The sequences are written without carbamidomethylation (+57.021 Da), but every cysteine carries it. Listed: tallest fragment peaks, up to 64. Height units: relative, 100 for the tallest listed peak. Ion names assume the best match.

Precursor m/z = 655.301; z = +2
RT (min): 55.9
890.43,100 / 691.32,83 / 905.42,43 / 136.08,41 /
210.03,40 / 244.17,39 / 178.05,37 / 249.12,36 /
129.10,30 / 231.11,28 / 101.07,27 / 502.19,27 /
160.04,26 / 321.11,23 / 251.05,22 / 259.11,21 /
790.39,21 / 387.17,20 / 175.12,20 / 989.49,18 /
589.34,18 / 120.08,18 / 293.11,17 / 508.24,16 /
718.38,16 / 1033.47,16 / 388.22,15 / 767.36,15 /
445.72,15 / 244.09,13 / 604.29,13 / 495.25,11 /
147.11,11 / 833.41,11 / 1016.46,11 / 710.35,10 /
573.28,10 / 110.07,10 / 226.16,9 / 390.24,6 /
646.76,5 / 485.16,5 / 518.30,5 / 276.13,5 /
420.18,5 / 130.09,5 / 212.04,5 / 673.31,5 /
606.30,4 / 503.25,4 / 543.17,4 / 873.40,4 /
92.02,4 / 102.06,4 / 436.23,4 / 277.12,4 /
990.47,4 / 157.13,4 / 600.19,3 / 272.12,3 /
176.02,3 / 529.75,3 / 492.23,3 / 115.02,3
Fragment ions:
ion	m/z
y1 +K	147.11
y2 +P	244.17
y4 +GS	388.22
y5 +D	503.25
y6 +T	604.29
y7 +S	691.32
y8 +V	790.39
y9 +D	905.42
y10 +Q	1033.47
b2 +EF	277.12
y1-18	129.10
y1-17	130.09
y2-18	226.16
y7-18	673.31
y10-17	1016.46
y10-18^2	508.24
b2-18	259.11
b3-18	387.17
b4-18	502.19
a1	102.06
a2	249.12
imm Q	101.07
imm F	120.08
Sequence: EFQDVSTDGSPK (very high)
Modifications: none
Molecular formula: C55H84N14O23
Share of listed intensity explained: 45%
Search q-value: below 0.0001
Order not shown by the fragments: E1-F2, G9-S10

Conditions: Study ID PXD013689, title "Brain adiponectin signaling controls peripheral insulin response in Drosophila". The sample was taken from Drosophila melanogaster. Experimental condition: material: whole larvae lysate; extract: anti-Myc immunoprecipitation. The protein sample was treated with trypsin for digestion. The instrument in this experiment was Q Exactive.